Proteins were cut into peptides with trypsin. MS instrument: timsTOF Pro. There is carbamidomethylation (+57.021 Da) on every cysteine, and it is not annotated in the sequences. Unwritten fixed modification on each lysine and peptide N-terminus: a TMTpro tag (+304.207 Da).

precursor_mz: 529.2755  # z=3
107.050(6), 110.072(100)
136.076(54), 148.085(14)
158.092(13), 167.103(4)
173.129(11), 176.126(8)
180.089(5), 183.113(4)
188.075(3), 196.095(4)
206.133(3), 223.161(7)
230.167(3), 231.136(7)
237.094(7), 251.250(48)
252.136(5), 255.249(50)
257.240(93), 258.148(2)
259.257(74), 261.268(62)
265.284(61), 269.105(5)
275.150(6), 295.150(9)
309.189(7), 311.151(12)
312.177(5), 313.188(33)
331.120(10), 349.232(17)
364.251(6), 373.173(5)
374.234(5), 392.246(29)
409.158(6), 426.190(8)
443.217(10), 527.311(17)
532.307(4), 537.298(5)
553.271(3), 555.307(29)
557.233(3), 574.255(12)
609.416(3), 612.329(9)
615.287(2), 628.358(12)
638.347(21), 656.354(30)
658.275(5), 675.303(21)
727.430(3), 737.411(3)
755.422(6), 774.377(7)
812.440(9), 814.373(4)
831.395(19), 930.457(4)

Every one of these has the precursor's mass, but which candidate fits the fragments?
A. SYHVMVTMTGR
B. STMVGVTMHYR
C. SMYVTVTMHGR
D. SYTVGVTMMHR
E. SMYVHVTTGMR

D, that is, SYTVGVTMMHR.

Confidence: high, 99%
Peaks accounted for: {"y2": 312.177, "y3": 443.217, "y4": 574.255, "y5": 675.303, "y6": 774.377, "y7": 831.395, "y8": 930.457, "b1": 392.246, "b2": 555.307, "b3": 656.354, "b4": 755.422, "b5": 812.440, "y1-NH3": 158.092, "y2-NH3": 295.150, "y3-NH3": 426.190, "y4-NH3": 557.233, "y5-NH3": 658.275, "y7-NH3": 814.373, "b2-H2O": 537.298, "b3-H2O": 638.347, "b4-H2O": 737.411, "a1": 364.251, "a2": 527.311, "a3": 628.358, "a4": 727.430, "int MH": 269.105, "imm(H)": 110.072, "imm(Y)": 136.076}